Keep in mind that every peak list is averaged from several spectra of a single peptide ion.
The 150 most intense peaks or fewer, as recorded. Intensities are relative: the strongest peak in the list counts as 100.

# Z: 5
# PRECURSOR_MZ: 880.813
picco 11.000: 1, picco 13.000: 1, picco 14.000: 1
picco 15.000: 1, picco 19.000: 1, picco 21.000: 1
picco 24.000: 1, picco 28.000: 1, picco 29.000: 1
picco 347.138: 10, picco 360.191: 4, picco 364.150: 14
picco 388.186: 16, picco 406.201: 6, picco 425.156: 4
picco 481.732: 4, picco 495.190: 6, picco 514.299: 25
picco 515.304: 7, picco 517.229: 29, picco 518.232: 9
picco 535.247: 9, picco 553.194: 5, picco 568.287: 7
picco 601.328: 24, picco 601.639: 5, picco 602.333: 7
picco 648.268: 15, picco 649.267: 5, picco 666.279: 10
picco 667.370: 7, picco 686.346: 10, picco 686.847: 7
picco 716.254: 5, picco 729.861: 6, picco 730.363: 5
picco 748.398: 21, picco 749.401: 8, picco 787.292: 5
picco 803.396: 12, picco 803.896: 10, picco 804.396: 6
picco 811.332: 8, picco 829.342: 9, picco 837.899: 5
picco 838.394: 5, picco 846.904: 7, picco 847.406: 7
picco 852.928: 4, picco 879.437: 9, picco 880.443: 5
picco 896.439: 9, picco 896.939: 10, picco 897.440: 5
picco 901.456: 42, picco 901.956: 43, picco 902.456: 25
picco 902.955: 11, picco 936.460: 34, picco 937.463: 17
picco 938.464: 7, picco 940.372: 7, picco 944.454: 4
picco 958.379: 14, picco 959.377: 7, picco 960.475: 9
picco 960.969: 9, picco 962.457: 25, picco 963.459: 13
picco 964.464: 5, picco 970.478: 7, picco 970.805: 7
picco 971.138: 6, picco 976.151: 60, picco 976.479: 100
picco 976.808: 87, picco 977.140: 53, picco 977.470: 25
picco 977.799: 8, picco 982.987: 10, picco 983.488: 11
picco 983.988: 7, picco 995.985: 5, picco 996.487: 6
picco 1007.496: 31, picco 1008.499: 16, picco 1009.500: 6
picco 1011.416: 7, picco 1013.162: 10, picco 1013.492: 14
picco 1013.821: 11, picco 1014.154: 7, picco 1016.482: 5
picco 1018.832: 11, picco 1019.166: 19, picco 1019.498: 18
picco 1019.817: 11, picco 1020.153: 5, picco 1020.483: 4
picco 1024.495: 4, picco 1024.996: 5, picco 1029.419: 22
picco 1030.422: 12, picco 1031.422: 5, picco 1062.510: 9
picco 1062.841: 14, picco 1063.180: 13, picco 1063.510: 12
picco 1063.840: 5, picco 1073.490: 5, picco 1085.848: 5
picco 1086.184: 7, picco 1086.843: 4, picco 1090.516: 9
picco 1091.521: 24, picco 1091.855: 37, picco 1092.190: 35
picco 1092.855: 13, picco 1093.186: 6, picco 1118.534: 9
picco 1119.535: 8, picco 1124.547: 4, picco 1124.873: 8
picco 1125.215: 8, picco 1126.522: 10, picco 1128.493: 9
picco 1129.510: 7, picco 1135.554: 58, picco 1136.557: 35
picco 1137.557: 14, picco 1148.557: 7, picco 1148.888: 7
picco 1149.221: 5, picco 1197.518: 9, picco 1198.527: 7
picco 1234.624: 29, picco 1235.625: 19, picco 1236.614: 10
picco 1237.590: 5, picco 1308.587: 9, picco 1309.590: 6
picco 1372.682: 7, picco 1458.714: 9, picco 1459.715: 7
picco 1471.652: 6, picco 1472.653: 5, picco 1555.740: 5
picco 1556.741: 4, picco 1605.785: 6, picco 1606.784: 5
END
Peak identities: 514.299 is y4 | 601.328 is y5 | 748.398 is y6 | 936.460 is y8 | 1007.496 is y9 | 1135.554 is y10 | 568.287 is y10(2+) | 1234.624 is y11 | 686.346 is y12(2+) | 1458.714 is y13 | 729.861 is y13(2+) | 1605.785 is y14 | 803.396 is y14(2+) | 852.928 is y15(2+) | 901.456 is y16(2+) | 982.987 is y17(2+) | 976.151 is y25(3+) | 1018.832 is y26(3+) | 1062.510 is y27(3+) | 1091.521 is y28(3+) | 1124.547 is y29(3+) | 406.201 is b3 | 666.279 is b5 | 829.342 is b6 | 958.379 is b7 | 1029.419 is b8 | 1128.493 is b9 | 1118.534 is y10-NH3 | 388.186 is b3-H2O | 517.229 is b4-H2O | 648.268 is b5-H2O | 811.332 is b6-H2O | 940.372 is b7-H2O | 1011.416 is b8-H2O | 1197.518 is b10-H2O | 347.138 is int. SMQ | 360.191 is int. YPV | 364.150 is int. YEA | 495.190 is int. MYEA | 553.194 is int. EMYE | 515.304 is y4 13C | 518.232 is b4-H2O 13C | 602.333 is y5 13C | 649.267 is b5-H2O 13C | 686.847 is y12(2+) 13C | 730.363 is y13(2+) 13C | 749.401 is y6 13C | 803.896 is y14(2+) 13C | 804.396 is y14(2+) 13C2 | 901.956 is y16(2+) 13C | 902.456 is y16(2+) 13C2 | 902.955 is y16(2+) 13C3 | 937.463 is y8 13C | 938.464 is y8 13C2 | 959.377 is b7 13C | 976.479 is y25(3+) 13C | 976.808 is y25(3+) 13C2 | 977.140 is y25(3+) 13C3 | 983.488 is y17(2+) 13C | 983.988 is y17(2+) 13C2 | 1008.499 is y9 13C | 1009.500 is y9 13C2 | 1019.166 is y26(3+) 13C | 1019.498 is y26(3+) 13C2 | 1019.817 is y26(3+) 13C3 | 1030.422 is b8 13C | 1031.422 is b8 13C2 | 1062.841 is y27(3+) 13C | 1063.180 is y27(3+) 13C2 | 1063.510 is y27(3+) 13C3 | 1091.855 is y28(3+) 13C | 1092.190 is y28(3+) 13C2 | 1119.535 is y10-NH3 13C | 1124.873 is y29(3+) 13C | 1125.215 is y29(3+) 13C2 | 1129.510 is b9 13C | 1136.557 is y10 13C | 1137.557 is y10 13C2 | 1198.527 is b10-H2O 13C | 1235.625 is y11 13C | 1236.614 is y11 13C2 | 1459.715 is y13 13C | 1606.784 is y14 13C
Interpretation: EIYEMYEAVSMQPSLRSEYEYPVFSHVQAGMFSPELR, probability 0.99
Formula: C198H291N47O61S3
Theoretical neutral mass: 4399.0276 Da
Share of listed intensity explained: 76%
Cleavages seen: 22 of 36

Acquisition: The sample under study is from Escherichia coli. Frag. method: HCD.